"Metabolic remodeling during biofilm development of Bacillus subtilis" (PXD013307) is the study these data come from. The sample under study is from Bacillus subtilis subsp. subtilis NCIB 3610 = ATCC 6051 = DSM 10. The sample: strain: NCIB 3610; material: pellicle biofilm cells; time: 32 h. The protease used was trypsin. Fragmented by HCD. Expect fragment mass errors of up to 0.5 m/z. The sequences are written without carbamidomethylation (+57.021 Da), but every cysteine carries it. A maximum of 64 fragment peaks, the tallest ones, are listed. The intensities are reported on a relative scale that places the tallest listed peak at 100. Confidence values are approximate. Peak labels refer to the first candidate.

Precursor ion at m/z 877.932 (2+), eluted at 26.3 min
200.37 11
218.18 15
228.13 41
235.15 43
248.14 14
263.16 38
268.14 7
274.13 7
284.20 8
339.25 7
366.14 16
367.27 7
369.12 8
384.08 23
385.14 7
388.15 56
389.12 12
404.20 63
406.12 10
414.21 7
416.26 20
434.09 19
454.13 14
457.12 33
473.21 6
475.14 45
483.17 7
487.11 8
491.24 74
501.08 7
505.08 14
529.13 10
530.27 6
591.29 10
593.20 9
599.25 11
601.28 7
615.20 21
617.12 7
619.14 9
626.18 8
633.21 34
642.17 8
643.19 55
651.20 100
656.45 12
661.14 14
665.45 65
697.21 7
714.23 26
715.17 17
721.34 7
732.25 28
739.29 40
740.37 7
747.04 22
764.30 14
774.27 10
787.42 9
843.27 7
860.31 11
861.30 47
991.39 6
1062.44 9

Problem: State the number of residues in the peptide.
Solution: 16 residues in total.

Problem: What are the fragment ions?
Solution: y2+ at 284.20; y6+ at 642.17; y7+ at 739.29; y9+ at 991.39; y10+ at 1062.44; y12++ at 617.12; y14++ at 747.04; b2+ at 263.16; b7+ at 764.30; y7-H2O+ at 721.34; b4-H2O+ at 505.08; a2+ at 235.15; y13++ or a6+ at 665.45; y7+ M+1 at 740.37

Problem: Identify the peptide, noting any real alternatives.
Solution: VYYPGLADHPGAETHK
How sure: 99%

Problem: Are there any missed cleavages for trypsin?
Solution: None present.

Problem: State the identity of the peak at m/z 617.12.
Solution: The peak at m/z 617.12 comes from y12++, that is, the last 12 residues (GLADHPGAETHK), charge 2+.

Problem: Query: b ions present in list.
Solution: b2 and b7.

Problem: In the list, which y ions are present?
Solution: y2, y6, y7, y9, y10, y12 and y14.